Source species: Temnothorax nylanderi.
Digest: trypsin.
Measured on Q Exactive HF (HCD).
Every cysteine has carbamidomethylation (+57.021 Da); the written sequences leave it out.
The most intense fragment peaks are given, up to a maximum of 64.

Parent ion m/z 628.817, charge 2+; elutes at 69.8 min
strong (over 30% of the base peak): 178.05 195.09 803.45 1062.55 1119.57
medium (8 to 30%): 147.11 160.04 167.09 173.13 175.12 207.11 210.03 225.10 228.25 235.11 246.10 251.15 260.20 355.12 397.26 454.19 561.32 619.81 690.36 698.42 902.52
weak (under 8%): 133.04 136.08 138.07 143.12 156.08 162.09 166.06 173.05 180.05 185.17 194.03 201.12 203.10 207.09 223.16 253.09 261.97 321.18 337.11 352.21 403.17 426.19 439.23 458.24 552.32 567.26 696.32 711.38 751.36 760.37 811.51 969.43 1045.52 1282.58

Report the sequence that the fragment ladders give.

A precursor at m/z 628.817 with charge 2+ means a neutral mass of 1255.619 Da.

y ions, from the C-terminus, starting at water plus a proton (19.018):
y1 175.12: +156.10 = R
y 561.32: +386.20 = a gap of unknown composition
y 690.36: +129.04 = E
y 803.45: +113.09 = L/I
y 902.52: +99.07 = V
y 1062.55: +160.03 = C(+57.02)
y 1119.57: +57.02 = G
Delta (MH+ - last y): 137.06 = H

b series, read from the N-terminus, starting from a proton (1.007):
b2 195.09: +194.08 = a mass that would fit G + H
b3 355.12: +160.03 = C(+57.02)
b4 454.19: +99.07 = V
b5 567.26: +113.07 = L/I
b6 696.32: +129.06 = E
b8 969.43: +273.11 = a mass that would fit C(+57.02) + L/I, or S + W
MH+ less water exceeds the last b ion by 269.19, corresponding to a mass that would fit L/I + R

The complement of y 175.12 lies 113.08 from b 969.43: L/I

The steps fix HGCVLE[273.11 Da]LR, where a mass stands for residues that they leave open. L is written for L/I.

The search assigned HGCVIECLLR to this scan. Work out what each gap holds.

273.11 Da is C(cam)L, whose residues add up to 273.115.
Calculated mass 1255.617 Da; observed 1255.619 Da.

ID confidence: confident, 99%
Labelled peaks:
y1: 175.12
y4: 561.32
y5: 690.36
y6: 803.45
y7: 902.52
y8: 1062.55
y9: 1119.57
b2: 195.09
b3: 355.12
b4: 454.19
b5: 567.26
b6: 696.32
b8: 969.43
y8-NH3: 1045.52
b3-H2O: 337.11
a2: 167.09
a4: 426.19
prec-H2O 2+: 619.81
IEC internal: 403.17
Imm-C(cam): 133.04